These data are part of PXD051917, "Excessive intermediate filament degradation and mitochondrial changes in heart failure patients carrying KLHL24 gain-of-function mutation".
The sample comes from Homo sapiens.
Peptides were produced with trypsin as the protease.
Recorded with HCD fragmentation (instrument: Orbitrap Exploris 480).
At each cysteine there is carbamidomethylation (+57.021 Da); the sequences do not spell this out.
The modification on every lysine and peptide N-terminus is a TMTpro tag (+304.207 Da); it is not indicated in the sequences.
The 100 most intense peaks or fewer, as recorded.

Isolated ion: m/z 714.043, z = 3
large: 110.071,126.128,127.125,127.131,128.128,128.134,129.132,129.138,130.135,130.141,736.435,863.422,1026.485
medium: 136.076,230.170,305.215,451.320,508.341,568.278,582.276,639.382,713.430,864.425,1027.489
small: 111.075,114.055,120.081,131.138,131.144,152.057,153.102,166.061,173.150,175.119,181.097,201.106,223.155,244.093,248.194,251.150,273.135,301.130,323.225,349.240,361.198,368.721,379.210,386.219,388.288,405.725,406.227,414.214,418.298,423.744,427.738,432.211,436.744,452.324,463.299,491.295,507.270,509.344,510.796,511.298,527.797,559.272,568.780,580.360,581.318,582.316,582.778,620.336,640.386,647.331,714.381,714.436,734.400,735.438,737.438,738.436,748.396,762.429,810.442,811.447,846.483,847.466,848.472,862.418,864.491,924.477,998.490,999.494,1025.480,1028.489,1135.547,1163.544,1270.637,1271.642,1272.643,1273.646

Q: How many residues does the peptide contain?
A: Length: 12 residues.

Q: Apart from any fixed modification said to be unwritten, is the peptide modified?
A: None to report.

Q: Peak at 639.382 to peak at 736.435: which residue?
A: Observed difference: 97.053. Matching residue: proline (P). Residue mass: 97.053.

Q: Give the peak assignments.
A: 451.320 (y1); 508.341 (y2); 639.382 (y3); 736.435 (y4); 368.721 (y4++); 864.491 (y5); 491.295 (b1); 620.336 (b2); 748.396 (b3); 863.422 (b4); 1026.485 (b5); 1163.544 (b6); 582.276 (b6++); 847.466 (y5-NH3); 463.299 (a1); 998.490 (a5); 1135.547 (a6); 223.155 (int HL-CO); 244.093 (int QD); 251.150 (int HL); 273.135 (int YH-CO); 301.130 (int YH); 379.210 (int HLQ); 414.214 (int YHL); 110.071 (imm. H); 136.076 (imm. Y); 305.215 (intact tag); 126.128 (tag reporter); 127.125 (tag reporter); 127.131 (tag reporter); 128.128 (tag reporter); 128.134 (tag reporter); 129.132 (tag reporter); 129.138 (tag reporter); 130.135 (tag reporter); 130.141 (tag reporter); 131.138 (tag reporter); 131.144 (tag reporter); 111.075 (imm. H iso1); 452.324 (y1 iso1); 509.344 (y2 iso1); 582.778 (b6++ iso1); 640.386 (y3 iso1); 737.438 (y4 iso1); 738.436 (y4 iso2); 848.472 (y5-NH3 iso1); 864.425 (b4 iso1); 999.494 (a5 iso1); 1027.489 (b5 iso1); 1028.489 (b5 iso2)

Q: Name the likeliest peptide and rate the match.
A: WEQDYHLQPMGK (very high)

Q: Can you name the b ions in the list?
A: b1, b2, b3, b4, b5 and b6.

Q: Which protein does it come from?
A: Anoctamin-6 (ANO6, Q4KMQ2), residues 649 to 660.